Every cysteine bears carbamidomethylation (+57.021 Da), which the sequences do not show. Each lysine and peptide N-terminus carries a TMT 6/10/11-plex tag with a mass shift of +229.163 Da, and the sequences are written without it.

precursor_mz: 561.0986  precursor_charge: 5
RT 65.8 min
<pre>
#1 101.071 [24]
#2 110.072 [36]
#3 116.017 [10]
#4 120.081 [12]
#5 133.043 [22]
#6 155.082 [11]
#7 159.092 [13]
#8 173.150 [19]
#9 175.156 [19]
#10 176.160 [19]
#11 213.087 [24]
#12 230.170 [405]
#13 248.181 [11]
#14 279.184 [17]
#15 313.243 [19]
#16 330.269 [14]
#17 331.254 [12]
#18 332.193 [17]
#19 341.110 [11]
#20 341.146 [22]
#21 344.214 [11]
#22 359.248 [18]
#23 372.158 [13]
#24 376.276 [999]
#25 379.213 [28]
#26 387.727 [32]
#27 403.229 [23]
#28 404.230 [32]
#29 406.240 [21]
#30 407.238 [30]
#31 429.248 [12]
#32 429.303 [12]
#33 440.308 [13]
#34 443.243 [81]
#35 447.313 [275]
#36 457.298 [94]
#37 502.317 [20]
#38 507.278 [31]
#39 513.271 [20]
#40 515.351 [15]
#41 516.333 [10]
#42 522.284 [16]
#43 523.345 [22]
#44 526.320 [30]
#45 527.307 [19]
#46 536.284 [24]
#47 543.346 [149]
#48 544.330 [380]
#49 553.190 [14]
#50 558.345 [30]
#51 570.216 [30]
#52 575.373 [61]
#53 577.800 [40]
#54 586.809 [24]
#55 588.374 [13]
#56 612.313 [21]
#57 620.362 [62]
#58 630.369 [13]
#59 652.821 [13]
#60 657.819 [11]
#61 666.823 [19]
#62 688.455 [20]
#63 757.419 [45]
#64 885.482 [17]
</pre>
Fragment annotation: 376.276 = y(1) | 230.170 = cleaved tag | 447.313 = y(2) | 443.243 = b(5)++ | 620.362 = b(3) | 575.373 = y(3) | 757.419 = b(4) | 577.800 = b(7)-H2O++ | 110.072 = Imm-H | 507.278 = b(2) | 558.345 = y(3)-NH3 | 570.216 = internal-PDQND | 379.213 = b(4)++ | 586.809 = b(7)++ | 101.071 = Imm-Q | 213.087 = internal-PD | 536.284 = b(6)++ | 341.146 = internal-PDQ | 133.043 = Imm-C(cam) | 688.455 = y(4) | 666.823 = b(8)++ | 359.248 = y(1)-NH3 | 885.482 = b(5) | 159.092 = Imm-W | 429.303 = y(2)-H2O | 344.214 = b(1) | 657.819 = b(8)-H2O++
Rank 1: NYLHQWTCLPDQNDVIQAK - very high, 99%
Modified residues: only the fixed ones; Chemical formula: C119[13C]8H195N31[15N]2O36S; Bonds covered: 12 of 18

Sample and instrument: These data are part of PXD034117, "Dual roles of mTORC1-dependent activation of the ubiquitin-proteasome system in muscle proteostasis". The sample derives from Mus musculus. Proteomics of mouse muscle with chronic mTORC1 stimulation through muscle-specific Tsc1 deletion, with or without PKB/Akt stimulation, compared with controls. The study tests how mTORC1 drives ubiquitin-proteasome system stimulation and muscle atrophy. Conditions of this sample: material: skeletal muscle. The digestion used trypsin. The mass spectrometer used for acquisition was Q Exactive HF.